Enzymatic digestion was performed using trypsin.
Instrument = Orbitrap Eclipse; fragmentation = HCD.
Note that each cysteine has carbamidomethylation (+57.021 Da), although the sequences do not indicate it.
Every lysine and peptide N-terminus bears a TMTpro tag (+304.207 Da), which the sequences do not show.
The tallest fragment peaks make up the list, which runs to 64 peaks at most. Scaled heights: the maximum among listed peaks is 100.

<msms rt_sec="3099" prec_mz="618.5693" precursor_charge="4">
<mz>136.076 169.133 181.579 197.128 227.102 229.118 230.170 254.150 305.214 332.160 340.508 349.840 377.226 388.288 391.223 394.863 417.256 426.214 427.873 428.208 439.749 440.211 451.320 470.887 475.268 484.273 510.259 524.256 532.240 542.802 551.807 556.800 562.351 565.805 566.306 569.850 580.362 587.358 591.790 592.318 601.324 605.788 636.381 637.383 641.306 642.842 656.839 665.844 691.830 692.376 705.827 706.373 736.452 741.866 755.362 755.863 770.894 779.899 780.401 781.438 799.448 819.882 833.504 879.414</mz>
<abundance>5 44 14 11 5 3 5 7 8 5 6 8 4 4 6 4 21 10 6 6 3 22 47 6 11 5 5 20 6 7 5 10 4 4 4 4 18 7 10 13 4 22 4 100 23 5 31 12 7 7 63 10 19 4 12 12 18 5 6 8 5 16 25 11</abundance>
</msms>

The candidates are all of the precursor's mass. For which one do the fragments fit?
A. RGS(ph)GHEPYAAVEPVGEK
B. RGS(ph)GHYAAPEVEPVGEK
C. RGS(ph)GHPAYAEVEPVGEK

Choice C, RGS(ph)GHPAYAEVEPVGEK. Series b and y, matched ions: 12 for A, 14 for B and 17 for C.

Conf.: 99%
Ions assigned: 451.320 (y_1), 580.362 (y_2), 637.383 (y_3), 736.452 (y_4), 833.504 (y_5), 417.256 (y_5²⁺), 879.414 (b_5), 440.211 (b_5²⁺), 524.256 (b_7²⁺), 349.840 (b_7³⁺), 605.788 (b_8²⁺), 641.306 (b_9²⁺), 427.873 (b_9³⁺), 705.827 (b_10²⁺), 470.887 (b_10³⁺), 755.362 (b_11²⁺), 819.882 (b_12²⁺), 562.351 (y_2-H2O), 587.358 (b_3-H3PO4), 781.438 (b_5-H3PO4), 391.223 (b_5-H3PO4²⁺), 439.749 (b_6-H3PO4²⁺), 475.268 (b_7-H3PO4²⁺), 556.800 (b_8-H3PO4²⁺), 592.318 (b_9-H3PO4²⁺), 656.839 (b_10-H3PO4²⁺), 706.373 (b_11-H3PO4²⁺), 770.894 (b_12-H3PO4²⁺), 169.133 (PV-CO internal), 197.128 (PV internal), 227.102 (EP internal), 229.118 (EV internal), 254.150 (PVG internal), 332.160 (PAY internal), 532.240 (PAYAE internal), 136.076 (Y immonium), 305.214 (cleaved tag), 428.208 (b_9³⁺ isotope), 755.863 (b_11²⁺ isotope)